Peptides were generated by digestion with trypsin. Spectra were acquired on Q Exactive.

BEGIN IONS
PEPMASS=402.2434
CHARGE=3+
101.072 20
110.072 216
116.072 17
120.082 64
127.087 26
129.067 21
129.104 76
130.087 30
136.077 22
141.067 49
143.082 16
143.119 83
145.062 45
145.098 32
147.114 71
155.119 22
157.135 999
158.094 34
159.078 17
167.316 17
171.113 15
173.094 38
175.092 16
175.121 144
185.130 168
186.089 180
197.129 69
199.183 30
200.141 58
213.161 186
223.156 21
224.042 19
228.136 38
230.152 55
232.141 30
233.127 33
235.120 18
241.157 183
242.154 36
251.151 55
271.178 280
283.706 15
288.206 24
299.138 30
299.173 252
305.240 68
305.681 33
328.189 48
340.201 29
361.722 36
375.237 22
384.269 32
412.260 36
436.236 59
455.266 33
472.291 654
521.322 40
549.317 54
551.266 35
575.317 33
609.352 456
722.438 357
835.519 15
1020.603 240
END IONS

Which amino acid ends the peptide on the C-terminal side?
The residue is arginine (R).

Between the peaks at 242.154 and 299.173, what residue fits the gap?
The separation is 57.019, consistent with glycine (G) at residue mass 57.021.

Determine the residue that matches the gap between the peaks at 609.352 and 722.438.
The spacing of 113.086 matches leucine or isoleucine (L/I), whose residue mass is 113.084.

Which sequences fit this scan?
  ALGGAIIHPSIR, probability 0.99

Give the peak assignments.
  101.072 internal GA-28
  110.072 H immonium
  129.067 internal GA
  143.119 internal LG-28
  157.135 a2
  158.094 y1-17
  171.113 internal LG
  175.121 y1
  185.130 b2
  186.089 internal GGA
  223.156 internal IH-28
  228.136 y4-17(2+)
  235.120 internal HP
  242.154 b3
  251.151 internal IH
  271.178 y2-17
  288.206 y2
  299.173 b4
  361.722 y6(2+)
  375.237 y3
  455.266 y4-17
  472.291 y4
  609.352 y5
  722.438 y6
  835.519 y7
  1020.603 y10

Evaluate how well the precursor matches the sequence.
The theoretical value, m/z 402.2435, yields a relative error of -0.3 ppm.